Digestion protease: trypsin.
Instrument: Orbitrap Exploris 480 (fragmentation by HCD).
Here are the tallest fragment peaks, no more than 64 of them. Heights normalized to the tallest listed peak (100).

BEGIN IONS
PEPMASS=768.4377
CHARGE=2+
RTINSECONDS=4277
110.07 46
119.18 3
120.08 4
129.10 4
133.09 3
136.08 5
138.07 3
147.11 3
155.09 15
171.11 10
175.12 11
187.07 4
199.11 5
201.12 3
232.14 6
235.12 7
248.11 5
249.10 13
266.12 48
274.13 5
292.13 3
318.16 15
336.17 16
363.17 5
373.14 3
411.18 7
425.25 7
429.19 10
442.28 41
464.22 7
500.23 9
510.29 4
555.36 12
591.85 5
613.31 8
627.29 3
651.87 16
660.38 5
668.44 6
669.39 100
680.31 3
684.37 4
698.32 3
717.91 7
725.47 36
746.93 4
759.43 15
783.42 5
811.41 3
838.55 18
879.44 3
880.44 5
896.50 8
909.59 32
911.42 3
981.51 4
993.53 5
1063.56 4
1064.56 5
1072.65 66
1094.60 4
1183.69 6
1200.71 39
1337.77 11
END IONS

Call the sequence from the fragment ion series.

Precursor at m/z 768.4377 and 2+, hence neutral mass 1534.861 Da.

y fragments, read from the C-terminus, starting with one water and one proton (19.018):
y1 175.12: +156.10 = R
y2 232.14: +57.02 = G
y4 442.28: +210.14 = a mass that would fit L/I + P
y5 555.36: +113.08 = L/I
y6 668.44: +113.08 = L/I
y7 725.47: +57.03 = G
y8 838.55: +113.08 = L/I
y9 909.59: +71.04 = A
y10 1072.65: +163.06 = Y
y11 1200.71: +128.06 = Q
y12 1337.77: +137.06 = H
What remains between the final y ion and the whole peptide (MH+)? 198.10 = a mass that would fit P + T

The b ions, taken from the N-terminus, build up from a proton (1.007):
b2 199.11: +198.10 = a mass that would fit P + T
b3 336.17: +137.06 = H
b4 464.22: +128.05 = Q
b5 627.29: +163.07 = Y
b6 698.32: +71.03 = A
b7 811.41: +113.09 = L/I
b9 981.51: +170.10 = a mass that would fit A + V, or G + L/I
b10 1094.60: +113.09 = L/I

Sequence with mass gaps: <198.10>HQYALGLL<210.14>GR. I and L are not distinguished.

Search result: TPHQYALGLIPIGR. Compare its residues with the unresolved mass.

TP weighs 198.100, for the gap of 198.10.
PI weighs 210.137, for the gap of 210.14.
Peptide mass: 1534.862 Da (calculated).

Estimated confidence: fairly high, 95%
Interpreted peaks:
| m/z | ion |
|---|---|
| 175.12 | y1 |
| 232.14 | y2 |
| 442.28 | y4 |
| 555.36 | y5 |
| 668.44 | y6 |
| 725.47 | y7 |
| 838.55 | y8 |
| 909.59 | y9 |
| 1072.65 | y10 |
| 1200.71 | y11 |
| 1337.77 | y12 |
| 669.39 | y12(2+) |
| 717.91 | y13(2+) |
| 199.11 | b2 |
| 336.17 | b3 |
| 464.22 | b4 |
| 627.29 | b5 |
| 698.32 | b6 |
| 811.41 | b7 |
| 981.51 | b9 |
| 1094.60 | b10 |
| 425.25 | y4-17 |
| 1183.69 | y11-17 |
| 318.16 | b3-18 |
| 680.31 | b6-18 |
| 171.11 | a2 |
| 783.42 | a7 |
| 759.43 | precursor-18(2+) |
| 235.12 | int(PH) |
| 266.12 | int(HQ) |
| 429.19 | int(HQY) |
| 500.23 | int(HQYA) |
| 110.07 | imm(H) |
| 136.08 | imm(Y) |